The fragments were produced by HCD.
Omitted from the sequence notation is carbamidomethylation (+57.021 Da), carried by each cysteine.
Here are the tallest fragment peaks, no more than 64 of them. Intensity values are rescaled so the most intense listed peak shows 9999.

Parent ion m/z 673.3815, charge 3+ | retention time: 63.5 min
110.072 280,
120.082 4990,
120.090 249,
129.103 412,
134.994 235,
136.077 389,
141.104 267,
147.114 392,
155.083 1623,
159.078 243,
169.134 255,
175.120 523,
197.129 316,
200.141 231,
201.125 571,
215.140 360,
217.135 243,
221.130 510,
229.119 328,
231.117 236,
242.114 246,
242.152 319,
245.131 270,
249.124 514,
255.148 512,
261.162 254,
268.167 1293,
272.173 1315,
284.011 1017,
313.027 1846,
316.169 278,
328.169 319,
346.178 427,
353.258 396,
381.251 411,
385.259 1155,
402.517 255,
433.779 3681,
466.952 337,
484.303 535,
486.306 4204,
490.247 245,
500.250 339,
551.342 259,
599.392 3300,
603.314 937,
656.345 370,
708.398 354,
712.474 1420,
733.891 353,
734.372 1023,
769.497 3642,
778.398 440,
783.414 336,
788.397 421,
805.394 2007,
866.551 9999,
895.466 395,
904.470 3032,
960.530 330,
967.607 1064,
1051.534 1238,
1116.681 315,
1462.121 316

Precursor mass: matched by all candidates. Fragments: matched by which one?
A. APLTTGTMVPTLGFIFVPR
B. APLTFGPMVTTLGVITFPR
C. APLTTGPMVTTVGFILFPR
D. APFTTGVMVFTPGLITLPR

It's D: APFTTGVMVFTPGLITLPR.

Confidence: very strong, 99%
Ion assignments:
120.082: imm(F)
141.104: a2
155.083: int. PG
159.078: int. TG
175.120: y1
197.129: int. IT-H2O
215.140: int. IT
217.135: int. PF-CO
221.130: int. FT-CO
231.117: int. VM
245.131: int. PF
249.124: int. FT
255.148: y2-NH3
268.167: int. PGL
272.173: y2
316.169: b3
328.169: int. PFT-H2O
346.178: int. PFT
381.251: int. PGLI
385.259: y3
433.779: y8++
484.303: y9++
486.306: y4
500.250: b5-H2O
599.392: y5
603.314: int. PFTTGV
656.345: b7-H2O
712.474: y6
769.497: y7
805.394: b8
866.551: y8
904.470: b9
967.607: y9
1051.534: b10